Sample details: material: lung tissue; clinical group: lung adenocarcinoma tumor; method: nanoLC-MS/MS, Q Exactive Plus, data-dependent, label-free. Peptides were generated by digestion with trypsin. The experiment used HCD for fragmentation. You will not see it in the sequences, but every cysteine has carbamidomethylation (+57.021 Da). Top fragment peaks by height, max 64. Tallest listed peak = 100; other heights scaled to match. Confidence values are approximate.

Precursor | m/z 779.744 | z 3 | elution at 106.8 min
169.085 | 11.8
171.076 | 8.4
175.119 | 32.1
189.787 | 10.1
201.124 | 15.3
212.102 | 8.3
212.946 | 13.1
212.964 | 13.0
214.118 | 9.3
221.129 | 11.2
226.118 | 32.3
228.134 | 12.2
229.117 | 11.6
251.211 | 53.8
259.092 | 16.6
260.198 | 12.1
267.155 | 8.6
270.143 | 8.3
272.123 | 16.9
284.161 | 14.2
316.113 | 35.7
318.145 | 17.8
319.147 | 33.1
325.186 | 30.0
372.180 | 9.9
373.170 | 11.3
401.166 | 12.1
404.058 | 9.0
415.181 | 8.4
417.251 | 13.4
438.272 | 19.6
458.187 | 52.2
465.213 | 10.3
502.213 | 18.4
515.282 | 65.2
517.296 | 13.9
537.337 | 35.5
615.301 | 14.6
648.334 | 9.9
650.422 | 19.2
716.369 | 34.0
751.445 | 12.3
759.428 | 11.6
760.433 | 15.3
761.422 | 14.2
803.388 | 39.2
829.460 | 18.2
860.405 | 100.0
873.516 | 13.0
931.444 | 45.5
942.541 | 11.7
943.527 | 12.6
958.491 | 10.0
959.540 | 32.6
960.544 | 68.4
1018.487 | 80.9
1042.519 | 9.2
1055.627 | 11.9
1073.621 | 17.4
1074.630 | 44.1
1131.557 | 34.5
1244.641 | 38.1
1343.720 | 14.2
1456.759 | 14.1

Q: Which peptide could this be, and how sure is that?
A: [Carbamyl]-VEEGVPQVLVLISAGPSSDEIR
Est. probability: 99%

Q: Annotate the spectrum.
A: 860.405 = y8, 1018.487 = y10, 458.187 = b4, 931.444 = y9, 803.388 = y7, 1244.641 = y12, 316.113 = internal EEG, 537.337 = internal PQVLV, 1131.557 = y11, 226.118 = internal AGP, 175.119 = y1, 325.186 = internal VPQ, 438.272 = internal PQVL, 650.422 = internal PQVLVL, 272.123 = b2, 1343.720 = y13, 417.251 = y3, 401.166 = b3, 373.170 = a3, 415.181 = internal EEGV